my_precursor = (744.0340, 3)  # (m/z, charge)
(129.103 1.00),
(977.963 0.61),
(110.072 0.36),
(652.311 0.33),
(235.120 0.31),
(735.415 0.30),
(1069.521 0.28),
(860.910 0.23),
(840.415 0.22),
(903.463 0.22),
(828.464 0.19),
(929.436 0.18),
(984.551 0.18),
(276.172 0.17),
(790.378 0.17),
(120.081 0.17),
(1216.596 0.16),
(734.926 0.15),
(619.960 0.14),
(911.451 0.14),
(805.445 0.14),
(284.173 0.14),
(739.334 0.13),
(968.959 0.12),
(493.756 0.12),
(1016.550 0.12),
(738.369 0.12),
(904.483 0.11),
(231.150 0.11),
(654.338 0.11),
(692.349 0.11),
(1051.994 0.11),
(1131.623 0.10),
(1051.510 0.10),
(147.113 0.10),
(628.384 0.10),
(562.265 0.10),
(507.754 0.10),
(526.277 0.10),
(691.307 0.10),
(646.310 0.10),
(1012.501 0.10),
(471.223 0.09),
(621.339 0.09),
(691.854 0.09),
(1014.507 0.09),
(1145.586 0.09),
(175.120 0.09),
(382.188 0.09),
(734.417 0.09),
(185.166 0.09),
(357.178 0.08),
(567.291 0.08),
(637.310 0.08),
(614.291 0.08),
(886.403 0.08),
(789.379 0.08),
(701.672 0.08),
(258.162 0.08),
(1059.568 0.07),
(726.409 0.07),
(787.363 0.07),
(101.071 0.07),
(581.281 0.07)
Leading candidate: KFPHFYGHFGTAWQNQHK, 99%
Molecular formula: C107H140N30O24
Calculated monoisotopic mass: 2229.0657 Da
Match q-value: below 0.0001
Protein: Hydroxylamine reductase (hcp, A0A0H3A6S9)
Protein positions: 303-320
Taxon: Nitratidesulfovibrio vulgaris
Order not shown by the fragments: K1-F2, F5-H8, N15-Q16
Labelled peaks:
mz,ion
101.07,immonium Q
110.07,immonium H
120.08,immonium F
129.10,y1-H2O
147.11,y1
258.16,b2-H2O
276.17,b2
284.17,y2
382.19,internal FPH
507.75,b8²⁺
526.28,y4
619.96,y15³⁺
637.31,y5-NH3
652.31,y16³⁺
654.34,y5
739.33,internal PHFYGH
840.42,y6
860.91,y14²⁺
911.45,y7
929.44,y15²⁺
968.96,y16-H2O²⁺
977.96,y16²⁺
1012.50,y8
1014.51,b8
1069.52,y9
1216.60,y10

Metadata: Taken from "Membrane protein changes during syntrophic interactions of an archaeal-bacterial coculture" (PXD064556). The study covers Nitratidesulfovibrio vulgaris str. Hildenborough and Methanococcus maripaludis S2. Sample conditions: material: whole cells; medium: CCMA medium, anaerobic, 37 °C; time: stationary phase. Protease: trypsin. Measured on Orbitrap Exploris 480 (HCD).